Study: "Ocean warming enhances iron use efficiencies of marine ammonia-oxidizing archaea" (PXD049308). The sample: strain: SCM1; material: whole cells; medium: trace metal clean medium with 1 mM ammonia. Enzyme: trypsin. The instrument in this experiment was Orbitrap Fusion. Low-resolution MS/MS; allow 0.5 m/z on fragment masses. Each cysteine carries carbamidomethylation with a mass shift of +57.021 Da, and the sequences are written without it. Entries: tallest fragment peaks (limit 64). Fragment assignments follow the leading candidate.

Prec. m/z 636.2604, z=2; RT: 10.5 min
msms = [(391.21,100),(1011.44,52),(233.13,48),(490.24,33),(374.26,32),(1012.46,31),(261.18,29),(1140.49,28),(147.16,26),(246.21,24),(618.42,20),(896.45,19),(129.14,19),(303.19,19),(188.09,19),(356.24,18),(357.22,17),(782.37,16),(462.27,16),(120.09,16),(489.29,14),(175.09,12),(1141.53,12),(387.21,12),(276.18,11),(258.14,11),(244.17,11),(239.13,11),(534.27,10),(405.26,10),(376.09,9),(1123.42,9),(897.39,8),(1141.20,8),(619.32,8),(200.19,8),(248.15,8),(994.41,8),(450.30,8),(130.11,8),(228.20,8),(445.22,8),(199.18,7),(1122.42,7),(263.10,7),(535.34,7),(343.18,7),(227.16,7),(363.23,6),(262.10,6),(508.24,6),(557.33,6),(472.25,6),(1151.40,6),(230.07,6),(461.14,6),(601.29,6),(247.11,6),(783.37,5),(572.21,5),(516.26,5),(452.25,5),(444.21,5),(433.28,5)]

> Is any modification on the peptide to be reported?
Negative.

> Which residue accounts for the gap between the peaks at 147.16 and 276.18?
It works out to 129.02, which fits glutamate (E) (residue mass 129.04).

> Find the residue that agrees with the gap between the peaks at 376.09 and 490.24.
The peaks are 114.15 apart, matching asparagine (N) with residue mass 114.04.

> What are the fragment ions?
ion	m/z
y1	147.16
y2	276.18
y3	405.26
y4	534.27
y6	782.37
y7	896.45
y8	1011.44
y9	1140.49
b2	261.18
b3	376.09
b4	490.24
y1-H2O	129.14
y2-H2O	258.14
y3-H2O	387.21
y4-H2O	516.26
y8-NH3	994.41
y9-H2O	1122.42
y9-NH3	1123.42
b4-H2O	472.25
a2	233.13
a4	462.27
imm(F)	120.09
y6 isotope	783.37
y7 isotope	897.39
y8 isotope	1012.46

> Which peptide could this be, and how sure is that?
MEDNFTEEEK
Match confidence: 0.99

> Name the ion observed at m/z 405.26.
Ion: y3. m/z: 405.26. Corresponds to the last 3 residues (EEK), charge 1+.

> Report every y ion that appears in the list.
y1, y2, y3, y4, y6, y7, y8 and y9.